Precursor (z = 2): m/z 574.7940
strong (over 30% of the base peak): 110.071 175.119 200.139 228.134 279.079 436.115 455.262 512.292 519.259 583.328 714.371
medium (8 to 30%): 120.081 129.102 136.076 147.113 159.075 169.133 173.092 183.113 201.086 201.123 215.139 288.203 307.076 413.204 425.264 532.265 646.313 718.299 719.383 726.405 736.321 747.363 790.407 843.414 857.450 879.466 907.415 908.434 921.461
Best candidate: NLMASLPGM[+15.9949]AK
Estimated probability: 98%
Precursor error: +0.4 ppm
From protein: Plakophilin-1 (PKP1, Q28161)
Location: 647-657
Organism: Bos taurus
Neutral mass: 1147.573 Da
Explained peaks:
200.139,a2
519.259,y5
228.134,b2
455.262,y5-CH4SO
921.461,y9
790.407,y8
201.123,y2-NH3
719.383,y7
129.102,y1-H2O
147.113,y1
857.450,y9-CH4SO

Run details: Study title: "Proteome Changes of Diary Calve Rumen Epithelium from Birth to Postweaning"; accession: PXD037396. Taxon: Bos taurus. Recorded for this sample: strain: Holstein; material: rumen epithelium. Protein digestion was performed with trypsin. Precursors were fragmented using HCD; instrument: Q Exactive HF.